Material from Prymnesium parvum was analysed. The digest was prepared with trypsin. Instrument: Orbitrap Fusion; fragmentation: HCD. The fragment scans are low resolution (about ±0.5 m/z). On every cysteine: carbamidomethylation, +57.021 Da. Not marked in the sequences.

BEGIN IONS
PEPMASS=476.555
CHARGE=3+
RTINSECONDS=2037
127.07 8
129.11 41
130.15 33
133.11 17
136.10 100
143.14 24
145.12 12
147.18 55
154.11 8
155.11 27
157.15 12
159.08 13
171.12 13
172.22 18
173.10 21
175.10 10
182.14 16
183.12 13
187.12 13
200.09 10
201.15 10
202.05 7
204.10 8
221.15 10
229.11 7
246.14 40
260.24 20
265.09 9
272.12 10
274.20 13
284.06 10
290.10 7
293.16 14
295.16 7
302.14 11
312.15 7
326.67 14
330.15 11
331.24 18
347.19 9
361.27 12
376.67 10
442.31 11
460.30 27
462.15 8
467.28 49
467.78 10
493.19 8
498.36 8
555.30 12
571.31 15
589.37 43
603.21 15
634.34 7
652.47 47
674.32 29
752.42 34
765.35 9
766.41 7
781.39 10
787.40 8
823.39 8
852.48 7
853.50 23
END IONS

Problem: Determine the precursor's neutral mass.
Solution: With 1.00728 as the proton mass, (m/z − 1.00728) × 3 = 1426.643 Da.

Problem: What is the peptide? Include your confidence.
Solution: DGECISNPGHTLK
Confidence: secure, 99%

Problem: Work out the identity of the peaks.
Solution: 147.18 [y1]; 260.24 [y2]; 361.27 [y3]; 498.36 [y4]; 555.30 [y5]; 652.47 [y6]; 326.67 [y6^2+]; 853.50 [y8]; 173.10 [b2]; 302.14 [b3]; 462.15 [b4]; 129.11 [y1-H2O]; 155.11 [b2-H2O]; 145.12 [a2]; 274.20 [a3]

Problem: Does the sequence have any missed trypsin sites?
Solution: No, none.